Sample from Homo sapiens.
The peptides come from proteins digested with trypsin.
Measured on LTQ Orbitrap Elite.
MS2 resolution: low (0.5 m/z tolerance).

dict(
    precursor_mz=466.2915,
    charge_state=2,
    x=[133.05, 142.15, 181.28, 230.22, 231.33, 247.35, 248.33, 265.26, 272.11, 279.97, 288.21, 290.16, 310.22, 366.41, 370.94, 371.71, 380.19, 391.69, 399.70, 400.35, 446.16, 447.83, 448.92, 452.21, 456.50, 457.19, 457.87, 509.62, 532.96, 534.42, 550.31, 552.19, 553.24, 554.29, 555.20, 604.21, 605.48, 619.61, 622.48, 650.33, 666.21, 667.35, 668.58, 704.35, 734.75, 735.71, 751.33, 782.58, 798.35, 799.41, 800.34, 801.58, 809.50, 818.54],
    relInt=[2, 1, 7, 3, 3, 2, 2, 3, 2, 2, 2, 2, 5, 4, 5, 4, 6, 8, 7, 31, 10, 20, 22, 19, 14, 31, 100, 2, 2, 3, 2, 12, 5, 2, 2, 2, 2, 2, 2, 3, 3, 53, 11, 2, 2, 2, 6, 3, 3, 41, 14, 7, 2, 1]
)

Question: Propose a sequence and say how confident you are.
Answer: K(+4)K(+4)DELER(+6), 99%

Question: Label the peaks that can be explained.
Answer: y1 (181.28), b2 (265.26), y2 (310.22), b3 (380.19), y6 2+ (400.35), precursor-H2O 2+ (457.19), y4 (552.19), y4 isotope (553.24), b5 (622.48), y5-NH3 (650.33), y5 (667.35), b6 (751.33), y6 (799.41), y6 isotope (800.34)

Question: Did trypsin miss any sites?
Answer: No site was missed.